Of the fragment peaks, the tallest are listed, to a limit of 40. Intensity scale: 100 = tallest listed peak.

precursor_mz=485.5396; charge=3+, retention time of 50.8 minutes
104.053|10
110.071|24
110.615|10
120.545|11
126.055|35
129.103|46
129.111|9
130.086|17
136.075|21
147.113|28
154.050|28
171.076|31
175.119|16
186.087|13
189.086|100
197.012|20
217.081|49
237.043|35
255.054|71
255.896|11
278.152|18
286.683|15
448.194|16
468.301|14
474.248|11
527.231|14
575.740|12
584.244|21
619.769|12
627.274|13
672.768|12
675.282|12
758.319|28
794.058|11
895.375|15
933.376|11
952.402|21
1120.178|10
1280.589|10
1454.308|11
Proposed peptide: SEANTGHMEGYMK, probability 99%
PTMs: none
Elemental formula: C59H91N17O22S2
Monoisotopic mass: 1453.5966 Da
Precursor error: +0.3 ppm
Order not shown by the fragments: S1-E2, E9-Y11
What each peak is:
immonium M 104.053
immonium H 110.071
y1-H2O 129.103
y1-NH3 130.086
immonium Y 136.075
y1 147.113
AN internal 186.087
a2 189.086
b2 217.081
y2 278.152
y7 2+ 448.194
y9 2+ 527.231
y10-NH3 2+ 575.740
y10 2+ 584.244
y11 2+ 619.769
y5 627.274
y12-H2O 2+ 675.282
y6 758.319
y7 895.375
y8 952.402

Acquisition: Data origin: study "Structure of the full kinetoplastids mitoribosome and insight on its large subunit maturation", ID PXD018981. The study covers Leishmania tarentolae and Trypanosoma cruzi cruzi. Proteins were digested with trypsin. Instrument of acquisition: Q Exactive.